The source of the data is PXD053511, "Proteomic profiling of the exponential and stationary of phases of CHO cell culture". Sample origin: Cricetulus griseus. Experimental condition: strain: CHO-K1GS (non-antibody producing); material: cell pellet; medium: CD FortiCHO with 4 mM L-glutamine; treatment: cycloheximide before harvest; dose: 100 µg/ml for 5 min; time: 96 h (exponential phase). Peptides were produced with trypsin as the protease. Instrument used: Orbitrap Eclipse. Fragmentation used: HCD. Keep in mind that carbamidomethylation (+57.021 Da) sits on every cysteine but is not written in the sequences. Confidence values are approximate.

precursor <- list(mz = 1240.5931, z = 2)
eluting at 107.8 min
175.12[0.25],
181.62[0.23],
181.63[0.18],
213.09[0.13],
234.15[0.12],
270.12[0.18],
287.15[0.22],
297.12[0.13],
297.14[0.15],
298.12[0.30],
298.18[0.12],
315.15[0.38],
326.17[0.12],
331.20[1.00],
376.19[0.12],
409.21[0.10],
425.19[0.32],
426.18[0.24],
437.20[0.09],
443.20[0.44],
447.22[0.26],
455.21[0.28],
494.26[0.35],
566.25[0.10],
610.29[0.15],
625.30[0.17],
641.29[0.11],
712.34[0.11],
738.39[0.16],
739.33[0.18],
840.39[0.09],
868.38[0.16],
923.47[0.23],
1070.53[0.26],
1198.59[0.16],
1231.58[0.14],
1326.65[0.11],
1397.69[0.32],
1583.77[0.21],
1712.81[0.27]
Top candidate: QWQPDIEWAQQFGGAIMYPSK - 0.99
Modified residues: none
Formula: C115H162N28O32S
Calculated monoisotopic mass: 2479.1631 Da
Precursor error: +3.5 ppm
Bonds covered: 14 of 20
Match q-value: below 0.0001
Measured neutral mass: 2479.172 Da
Residues whose order the peaks leave open: Q1-W2, P4-I6, G13-A15, S20-K21
Ions assigned: 234.15 [y2 +SK]; 331.20 [y3 +P]; 494.26 [y4 +Y]; 625.30 [y5 +M]; 738.39 [y6 +I]; 923.47 [y9 +GGA]; 1070.53 [y10 +F]; 1198.59 [y11 +Q]; 1326.65 [y12 +Q]; 1397.69 [y13 +A]; 1583.77 [y14 +W]; 1712.81 [y15 +E]; 315.15 [b2 +QW]; 443.20 [b3 +Q]; 297.14 [b2-H2O]; 298.12 [b2-NH3]; 425.19 [b3-H2O]; 426.18 [b3-NH3]; 287.15 [a2]; 1231.58 [p-H2O²⁺]; 213.09 [internal PD]; 326.17 [internal PDI]; 455.21 [internal PDIE]; 641.29 [internal PDIEW]; 712.34 [internal PDIEWA]